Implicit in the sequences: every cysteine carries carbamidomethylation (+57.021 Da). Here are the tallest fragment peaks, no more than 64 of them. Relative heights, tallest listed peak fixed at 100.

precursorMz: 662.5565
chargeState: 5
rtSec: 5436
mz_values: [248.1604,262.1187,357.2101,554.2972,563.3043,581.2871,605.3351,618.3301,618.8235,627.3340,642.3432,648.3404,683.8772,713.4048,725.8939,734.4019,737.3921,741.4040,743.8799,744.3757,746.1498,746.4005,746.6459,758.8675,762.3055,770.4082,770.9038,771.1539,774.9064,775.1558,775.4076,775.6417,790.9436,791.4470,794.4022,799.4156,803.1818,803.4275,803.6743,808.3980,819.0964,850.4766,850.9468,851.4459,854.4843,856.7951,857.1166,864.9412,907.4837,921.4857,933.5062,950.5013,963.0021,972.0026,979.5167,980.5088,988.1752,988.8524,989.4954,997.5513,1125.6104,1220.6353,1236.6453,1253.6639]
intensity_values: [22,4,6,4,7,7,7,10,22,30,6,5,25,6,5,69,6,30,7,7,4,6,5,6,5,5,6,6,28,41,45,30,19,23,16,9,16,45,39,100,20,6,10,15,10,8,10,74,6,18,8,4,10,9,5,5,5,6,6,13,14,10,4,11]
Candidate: VLDRWAIMSREEEIITLQQFLRFGETK, secure
PTMs: none; Formula: C149H238N40O43S; Error: +2.2 ppm; Matched intensity: 64%; Bond coverage: 16 of 26; Protein match: Zinc finger protein basonuclin-2 (BNC2, Q6ZN30); Order not fixed by the main ion series: V1-A6, R10-E12, F23-E25, T26-K27
Peaks accounted for:
m/z 248.16: y_2
m/z 554.30: y_9-H2O++
m/z 563.30: y_9++
m/z 581.29: y_5
m/z 618.33: y_10-H2O++
m/z 618.82: y_10-NH3++
m/z 627.33: y_10++
m/z 648.34: b_16+++
m/z 683.88: y_11++
m/z 713.40: a_6
m/z 725.89: y_12-NH3++
m/z 734.40: y_12++
m/z 737.39: y_6
m/z 741.40: b_6
m/z 743.88: b_12++
m/z 744.38: b_12++ isotope
m/z 746.40: y_18+++
m/z 775.41: y_19+++
m/z 790.94: y_13++
m/z 791.45: y_13++ isotope
m/z 808.40: b_13++
m/z 819.10: y_20+++
m/z 850.48: y_7
m/z 854.48: b_7
m/z 856.80: y_21+++
m/z 864.94: b_14++
m/z 921.49: b_15++
m/z 963.00: b_16-H2O++
m/z 972.00: b_16++
m/z 980.51: y_8-NH3
m/z 997.55: y_8
m/z 1125.61: y_9
m/z 1236.65: y_10-NH3
m/z 1253.66: y_10

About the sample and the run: The sample was prepared from Homo sapiens. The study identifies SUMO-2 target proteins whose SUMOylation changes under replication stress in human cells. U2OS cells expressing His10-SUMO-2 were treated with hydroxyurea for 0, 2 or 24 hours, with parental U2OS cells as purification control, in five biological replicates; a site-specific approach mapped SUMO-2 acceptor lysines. Experimental condition: strain: U2OS; treatment: hydroxyurea; time: 24 h; extract: His10-SUMO-2 conjugate purification (denaturing). Digest: trypsin. Fragment ions were generated by HCD.